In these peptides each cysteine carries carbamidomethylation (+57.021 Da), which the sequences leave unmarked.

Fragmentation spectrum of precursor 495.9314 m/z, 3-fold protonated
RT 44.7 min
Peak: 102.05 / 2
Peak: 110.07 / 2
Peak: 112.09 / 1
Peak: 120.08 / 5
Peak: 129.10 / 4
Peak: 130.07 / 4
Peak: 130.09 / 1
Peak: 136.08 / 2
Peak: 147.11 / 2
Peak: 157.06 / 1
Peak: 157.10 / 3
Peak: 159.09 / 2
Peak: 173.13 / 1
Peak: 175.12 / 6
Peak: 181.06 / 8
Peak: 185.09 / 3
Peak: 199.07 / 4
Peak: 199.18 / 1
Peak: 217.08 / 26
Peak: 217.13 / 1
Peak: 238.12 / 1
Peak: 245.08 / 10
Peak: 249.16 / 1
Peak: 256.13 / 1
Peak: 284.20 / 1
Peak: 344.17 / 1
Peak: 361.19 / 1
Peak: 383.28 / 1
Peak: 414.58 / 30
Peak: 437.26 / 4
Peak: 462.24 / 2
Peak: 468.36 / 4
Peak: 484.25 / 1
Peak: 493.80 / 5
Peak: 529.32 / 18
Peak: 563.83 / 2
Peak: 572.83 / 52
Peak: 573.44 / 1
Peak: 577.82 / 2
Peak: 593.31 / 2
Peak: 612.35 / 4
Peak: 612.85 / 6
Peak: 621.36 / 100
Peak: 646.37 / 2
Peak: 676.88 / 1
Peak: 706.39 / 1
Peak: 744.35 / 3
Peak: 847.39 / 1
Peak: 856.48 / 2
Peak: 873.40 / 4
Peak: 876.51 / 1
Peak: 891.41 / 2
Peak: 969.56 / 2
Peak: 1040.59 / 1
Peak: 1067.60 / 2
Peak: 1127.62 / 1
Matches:
* DEPSALARALTWR [almost certain]
Modified residues: none
Elemental formula: C65H104N20O20
Calculated monoisotopic mass: 1484.7736 Da
Precursor mass error: -0.8 ppm
Cleavages seen: 9 of 12
Residues the ladder does not order: D1-E2, A7-R8, A9-L10
Interpreted peaks: 102.05 -> imm(E); 112.09 -> imm(R-NH3); 157.10 -> int(PS-CO); 159.09 -> imm(W); 175.12 -> y(1); 185.09 -> int(PS); 217.08 -> a(2); 238.12 -> int(PSA-H2O); 245.08 -> b(2); 256.13 -> int(PSA); 344.17 -> y(2)-NH3; 361.19 -> y(2); 414.58 -> y(11)³⁺; 437.26 -> y(7)²⁺; 462.24 -> y(3); 493.80 -> y(8)²⁺; 529.32 -> y(9)²⁺; 563.83 -> y(10)-H2O²⁺; 572.83 -> y(10)²⁺; 612.35 -> y(11)-H2O²⁺; 612.85 -> y(11)-NH3²⁺; 621.36 -> y(11)²⁺; 646.37 -> y(5); 676.88 -> y(12)-H2O²⁺; 856.48 -> y(7)-NH3; 969.56 -> y(8)-NH3; 1040.59 -> y(9)-NH3; 1127.62 -> y(10)-NH3

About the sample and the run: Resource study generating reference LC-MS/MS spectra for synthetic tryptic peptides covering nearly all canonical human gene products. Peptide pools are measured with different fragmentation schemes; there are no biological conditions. Experimental condition: run type: standard. Fragmented by HCD. No biological sample was used; the peptides were synthesised.